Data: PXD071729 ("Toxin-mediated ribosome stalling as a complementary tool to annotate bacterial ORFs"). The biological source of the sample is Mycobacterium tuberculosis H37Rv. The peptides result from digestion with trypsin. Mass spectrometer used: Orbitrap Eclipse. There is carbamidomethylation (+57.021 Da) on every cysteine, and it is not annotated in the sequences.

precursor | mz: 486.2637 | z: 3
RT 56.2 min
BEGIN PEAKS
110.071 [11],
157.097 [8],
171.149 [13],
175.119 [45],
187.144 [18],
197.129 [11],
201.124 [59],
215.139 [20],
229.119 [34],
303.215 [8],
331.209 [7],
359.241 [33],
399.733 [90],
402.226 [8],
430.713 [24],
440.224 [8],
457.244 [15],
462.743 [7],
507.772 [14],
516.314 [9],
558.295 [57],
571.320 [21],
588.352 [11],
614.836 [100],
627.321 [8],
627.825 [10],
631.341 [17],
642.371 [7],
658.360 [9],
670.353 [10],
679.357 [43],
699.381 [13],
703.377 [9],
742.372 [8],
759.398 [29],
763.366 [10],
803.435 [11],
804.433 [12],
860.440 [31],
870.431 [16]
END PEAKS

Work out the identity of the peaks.
175.12 = y1; 359.24 = y3; 571.32 = y5; 399.73 = y7²⁺; 457.24 = y8²⁺; 507.77 = y9²⁺; 558.30 = y10²⁺; 614.84 = y11²⁺; 679.36 = y12²⁺; 229.12 = b2; 670.35 = y12-H2O²⁺; 201.12 = a2; 187.14 = internal IT-CO; 197.13 = internal IT-H2O; 215.14 = internal IT; 440.22 = internal DARP

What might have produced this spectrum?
{"VEITTDARPDLAR": 0.99}

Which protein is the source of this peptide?
Uncharacterized glycosyl hydrolase Rv3401 (Rv3401, P9WN13), residues 234 to 246.

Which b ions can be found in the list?
b2.

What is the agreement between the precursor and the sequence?
The error is +0.8 ppm relative to the theoretical m/z of 486.2633.

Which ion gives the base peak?
m/z 614.836 is y11²⁺: the last 11 residues (ITTDARPDLAR), charge 2+.